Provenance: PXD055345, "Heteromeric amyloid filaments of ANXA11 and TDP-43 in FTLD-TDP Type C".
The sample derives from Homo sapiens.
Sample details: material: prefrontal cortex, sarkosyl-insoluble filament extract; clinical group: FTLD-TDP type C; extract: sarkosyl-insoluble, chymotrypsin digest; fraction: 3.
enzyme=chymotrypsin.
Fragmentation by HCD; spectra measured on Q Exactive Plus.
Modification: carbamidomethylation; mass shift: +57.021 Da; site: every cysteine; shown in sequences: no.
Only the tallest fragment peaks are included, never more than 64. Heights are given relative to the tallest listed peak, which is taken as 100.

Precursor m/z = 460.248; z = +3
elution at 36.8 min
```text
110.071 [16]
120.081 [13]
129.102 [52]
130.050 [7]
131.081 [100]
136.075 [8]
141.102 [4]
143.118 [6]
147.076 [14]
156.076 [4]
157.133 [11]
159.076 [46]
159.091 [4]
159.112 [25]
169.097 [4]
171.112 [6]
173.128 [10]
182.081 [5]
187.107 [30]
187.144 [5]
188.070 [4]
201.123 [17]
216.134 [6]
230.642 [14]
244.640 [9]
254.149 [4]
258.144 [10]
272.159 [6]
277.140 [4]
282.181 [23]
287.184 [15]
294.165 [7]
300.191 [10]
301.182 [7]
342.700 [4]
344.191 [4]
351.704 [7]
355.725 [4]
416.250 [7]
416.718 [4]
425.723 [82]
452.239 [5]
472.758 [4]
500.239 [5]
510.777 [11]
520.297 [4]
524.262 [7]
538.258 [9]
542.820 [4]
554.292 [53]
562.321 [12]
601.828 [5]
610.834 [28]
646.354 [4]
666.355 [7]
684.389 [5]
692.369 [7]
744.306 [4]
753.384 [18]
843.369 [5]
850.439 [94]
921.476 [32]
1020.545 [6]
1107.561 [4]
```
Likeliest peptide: SALSVAPSKAREY 99%
Molecular formula: C60H99N17O20; Share of listed intensity explained: 71%; Bonds covered: 10 of 12; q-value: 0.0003; Measured neutral mass: 1377.722 Da; Termini: one end was not made by the enzyme
Interpreted peaks:
- a2, 131.081
- y7, 850.439
- y7^2+, 425.723
- y10^2+, 554.292
- b2, 159.076
- y8, 921.476
- internal SV, 187.107
- y11^2+, 610.834
- internal SV-CO, 159.112
- internal LSV-H2O, 282.181
- y6, 753.384
- internal LS, 201.123
- y9^2+, 510.777
- internal LS-CO, 173.128
- internal LSV, 300.191
- internal SVA, 258.144
- y4, 538.258
- imm. Y, 136.075
- y5, 666.355
- internal SK, 216.134
- b3, 272.159
- internal VA, 171.112
- y9, 1020.545
- internal VA-CO, 143.118
- y11-H2O^2+, 601.828
- y8-H2O^2+, 452.239
- y1, 182.081
- internal AP, 169.097
- internal AP-CO, 141.102
- b3-H2O, 254.149
- y12^2+, 646.354
- y7-H2O^2+, 416.718